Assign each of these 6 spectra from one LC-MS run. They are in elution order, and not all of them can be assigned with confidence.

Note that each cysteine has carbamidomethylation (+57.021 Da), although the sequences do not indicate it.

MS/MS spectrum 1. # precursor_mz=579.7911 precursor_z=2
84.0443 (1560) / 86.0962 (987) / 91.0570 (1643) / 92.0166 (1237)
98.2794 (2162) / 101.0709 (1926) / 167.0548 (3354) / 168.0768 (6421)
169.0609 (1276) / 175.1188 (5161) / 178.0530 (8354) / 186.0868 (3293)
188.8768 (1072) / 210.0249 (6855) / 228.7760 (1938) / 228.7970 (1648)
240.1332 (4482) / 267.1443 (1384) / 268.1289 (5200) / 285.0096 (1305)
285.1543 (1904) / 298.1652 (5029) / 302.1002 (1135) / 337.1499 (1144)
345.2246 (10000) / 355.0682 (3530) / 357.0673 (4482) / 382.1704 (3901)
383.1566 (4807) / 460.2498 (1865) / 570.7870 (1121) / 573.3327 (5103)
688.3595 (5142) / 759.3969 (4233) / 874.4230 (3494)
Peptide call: unidentified

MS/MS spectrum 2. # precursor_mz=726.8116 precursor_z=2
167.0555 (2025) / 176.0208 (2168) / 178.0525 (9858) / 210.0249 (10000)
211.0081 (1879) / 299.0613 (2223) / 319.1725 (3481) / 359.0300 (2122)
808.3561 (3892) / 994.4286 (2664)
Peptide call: AGENSWTCLDGSR
Probability correct: 90%
Also possible: n/a
Bonds covered: 3 of 12
From protein: Glucosidase 2 subunit beta (GCS2beta, Q9VJD1)
Protein positions: 47-59
Peak assignments:
m/z 319.1725: y3
m/z 808.3561: y7
m/z 994.4286: y8

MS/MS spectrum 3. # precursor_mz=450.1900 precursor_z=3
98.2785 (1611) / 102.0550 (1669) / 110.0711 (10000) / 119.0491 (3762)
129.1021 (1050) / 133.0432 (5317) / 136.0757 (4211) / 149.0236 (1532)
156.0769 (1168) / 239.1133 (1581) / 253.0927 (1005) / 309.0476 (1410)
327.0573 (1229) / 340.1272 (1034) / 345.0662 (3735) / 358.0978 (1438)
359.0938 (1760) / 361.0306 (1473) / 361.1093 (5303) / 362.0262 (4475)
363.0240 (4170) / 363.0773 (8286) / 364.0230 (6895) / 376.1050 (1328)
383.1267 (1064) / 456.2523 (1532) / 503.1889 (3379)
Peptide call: THTGERPFECD
Probability correct: 60%
Also possible: n/a
Peak assignments:
m/z 102.0550: imm(E)
m/z 110.0711: imm(H)
m/z 133.0432: imm(C(cam))
m/z 239.1133: b2

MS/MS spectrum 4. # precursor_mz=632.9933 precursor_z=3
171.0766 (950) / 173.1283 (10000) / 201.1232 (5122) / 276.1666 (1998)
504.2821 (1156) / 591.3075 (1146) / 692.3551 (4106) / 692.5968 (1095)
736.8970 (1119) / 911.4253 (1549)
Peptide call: SLLSTEKDISMTSVETR
Probability correct: 90%
Also possible: n/a
Bonds covered: 5 of 16
From protein: Regulatory protein zeste (prod, Q7JNE1)
Protein positions: 87-103
Peak assignments:
m/z 173.1283: a2
m/z 201.1232: b2
m/z 276.1666: y2
m/z 504.2821: y4
m/z 591.3075: y5
m/z 692.3551: y6

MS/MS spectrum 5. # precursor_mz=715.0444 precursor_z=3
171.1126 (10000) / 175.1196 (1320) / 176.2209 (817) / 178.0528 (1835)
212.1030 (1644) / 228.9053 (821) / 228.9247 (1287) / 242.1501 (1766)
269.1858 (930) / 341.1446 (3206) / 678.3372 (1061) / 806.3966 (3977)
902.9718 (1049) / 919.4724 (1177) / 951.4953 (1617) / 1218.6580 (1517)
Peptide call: VAAPNETEIVSILQNTCKR
Probability correct: 90%
Also possible: n/a
Bonds covered: 8 of 18
From protein: Replication factor C subunit 3 (RfC38, Q7KLW6)
Protein positions: 223-241
Peak assignments:
m/z 171.1126: b2
m/z 175.1196: y1
m/z 212.1030: internal-PN
m/z 242.1501: b3
m/z 341.1446: internal-PNE
m/z 678.3372: y5
m/z 806.3966: y6
m/z 902.9718: y15^2+
m/z 919.4724: y7
m/z 951.4953: y16^2+
m/z 1218.6580: y10

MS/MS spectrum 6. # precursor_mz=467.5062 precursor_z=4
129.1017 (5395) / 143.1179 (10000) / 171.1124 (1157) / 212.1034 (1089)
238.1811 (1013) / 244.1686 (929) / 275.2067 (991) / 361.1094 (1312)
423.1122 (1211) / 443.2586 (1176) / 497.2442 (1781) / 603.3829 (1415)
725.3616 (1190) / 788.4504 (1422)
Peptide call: AVPRQDIDSPNAGATVKK
Probability correct: 90%
Also possible: n/a
Bonds covered: 5 of 17
Peak assignments:
m/z 129.1017: y1-H2O
m/z 143.1179: a2
m/z 171.1124: b2
m/z 212.1034: internal-PN
m/z 275.2067: y2
m/z 443.2586: y9^2+
m/z 497.2442: internal-PRQD
m/z 603.3829: y6
m/z 788.4504: y8

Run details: The specimen is from Drosophila melanogaster. The sample: strain: ovarian somatic cells (OSC); material: nuclear extract; medium: Shields and Sang M3 insect medium with fly extract and FBS; extract: anti-L(3)mbt immunoprecipitate. Digest: trypsin. Tandem mass spectra were obtained on Q Exactive Plus by means of HCD fragmentation.